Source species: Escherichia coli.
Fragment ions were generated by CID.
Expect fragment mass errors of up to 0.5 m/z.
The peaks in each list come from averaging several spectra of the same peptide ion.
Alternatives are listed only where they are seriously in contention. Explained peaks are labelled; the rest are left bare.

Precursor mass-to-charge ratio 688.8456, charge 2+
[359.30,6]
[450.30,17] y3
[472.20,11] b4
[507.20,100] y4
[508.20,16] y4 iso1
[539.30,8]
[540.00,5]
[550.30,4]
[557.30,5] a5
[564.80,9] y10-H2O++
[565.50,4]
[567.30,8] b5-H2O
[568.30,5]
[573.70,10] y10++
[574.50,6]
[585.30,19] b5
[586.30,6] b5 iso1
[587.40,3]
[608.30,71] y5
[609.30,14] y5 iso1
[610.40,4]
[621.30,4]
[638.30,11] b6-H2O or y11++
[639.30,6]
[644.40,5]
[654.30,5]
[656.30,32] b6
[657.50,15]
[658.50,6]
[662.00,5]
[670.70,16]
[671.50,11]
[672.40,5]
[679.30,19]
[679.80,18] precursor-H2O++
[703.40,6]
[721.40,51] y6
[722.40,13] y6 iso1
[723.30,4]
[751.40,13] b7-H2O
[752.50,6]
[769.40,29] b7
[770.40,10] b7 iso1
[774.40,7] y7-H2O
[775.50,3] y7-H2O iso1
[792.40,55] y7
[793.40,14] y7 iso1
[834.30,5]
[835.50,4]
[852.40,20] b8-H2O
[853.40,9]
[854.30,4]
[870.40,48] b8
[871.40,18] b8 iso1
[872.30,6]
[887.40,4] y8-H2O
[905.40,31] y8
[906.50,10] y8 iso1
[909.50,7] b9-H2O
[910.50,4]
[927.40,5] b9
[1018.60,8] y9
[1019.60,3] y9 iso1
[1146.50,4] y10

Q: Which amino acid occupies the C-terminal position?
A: Arginine (R)

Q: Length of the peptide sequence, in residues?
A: 12 residues long.

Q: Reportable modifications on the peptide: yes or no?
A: Yes, the peptide bears carbamidomethylation on C10.

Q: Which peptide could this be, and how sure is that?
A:
1) TEQILALTGC(+57.02)DR (99%)

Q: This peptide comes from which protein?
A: Transaldolase A (talA, P0A867), residues 229 to 240.

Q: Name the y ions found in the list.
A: y3, y4, y5, y6, y7, y8, y9 and y10.

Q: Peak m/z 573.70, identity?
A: The ion y10++ gives the peak at m/z 573.70; it corresponds to the last 10 residues (QILALTGCDR), charge 2+.

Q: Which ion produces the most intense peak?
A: m/z 507.20 is identified as y4, representing the last 4 residues (GCDR), charge 1+.